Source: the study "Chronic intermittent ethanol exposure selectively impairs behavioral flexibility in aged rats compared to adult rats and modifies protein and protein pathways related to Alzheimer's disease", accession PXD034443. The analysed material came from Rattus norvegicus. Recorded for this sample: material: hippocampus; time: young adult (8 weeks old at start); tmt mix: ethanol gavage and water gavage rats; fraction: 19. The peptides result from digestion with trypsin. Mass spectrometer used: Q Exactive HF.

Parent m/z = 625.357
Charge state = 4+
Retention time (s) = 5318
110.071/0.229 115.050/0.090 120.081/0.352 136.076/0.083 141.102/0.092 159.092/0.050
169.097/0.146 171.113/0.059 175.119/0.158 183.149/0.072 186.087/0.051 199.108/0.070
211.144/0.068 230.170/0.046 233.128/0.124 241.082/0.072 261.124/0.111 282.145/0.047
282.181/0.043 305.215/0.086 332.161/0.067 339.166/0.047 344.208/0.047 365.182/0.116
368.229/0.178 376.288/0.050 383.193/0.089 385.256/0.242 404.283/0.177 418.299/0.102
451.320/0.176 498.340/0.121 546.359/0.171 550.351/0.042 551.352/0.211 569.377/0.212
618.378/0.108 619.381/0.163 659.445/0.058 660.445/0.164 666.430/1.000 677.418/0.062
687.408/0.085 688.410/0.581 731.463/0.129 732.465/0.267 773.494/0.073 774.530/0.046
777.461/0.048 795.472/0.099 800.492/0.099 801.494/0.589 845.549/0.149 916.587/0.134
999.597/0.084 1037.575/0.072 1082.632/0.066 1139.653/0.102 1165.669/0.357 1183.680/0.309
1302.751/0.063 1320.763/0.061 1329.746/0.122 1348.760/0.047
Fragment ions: 175.119 (y1 +R), 385.256 (y3 +PL), 498.340 (y4 +L), 569.377 (y5 +A), 666.430 (y6 +P), 795.472 (y7 +E), 1037.575 (y10 +GGQ), 404.283 (b1 +[TMTpro]-V), 551.352 (b2 +F), 688.410 (b3 +H), 801.494 (b4 +L), 999.597 (b6 +PT), 1348.760 (b9 +TTF), 368.229 (y3-NH3), 777.461 (y7-H2O), 1082.632 (b7-H2O), 1183.680 (b8-H2O), 376.288 (a1), 1320.763 (a9), 115.050 (internal GG), 141.102 (internal PA-CO), 169.097 (internal PA), 171.113 (internal IG), 183.149 (internal LP-CO), 186.087 (internal GQ), 199.108 (internal PT), 211.144 (internal LP), 282.181 (internal PAL), 110.071 (imm H), 120.081 (imm F), 305.215 (cleaved tag)
Ranked matches:
1. [TMTpro]-VFHLPTTTFIGGQEPALPLR - 99%
Modified residues: a TMTpro tag on the N-terminus | Backbone bonds with an ion: 13 of 19 | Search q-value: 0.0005 | Source protein: 2-oxoglutarate dehydrogenase complex component E1 (Ogdh, Q5XI78) | Measured neutral mass: 2497.399 Da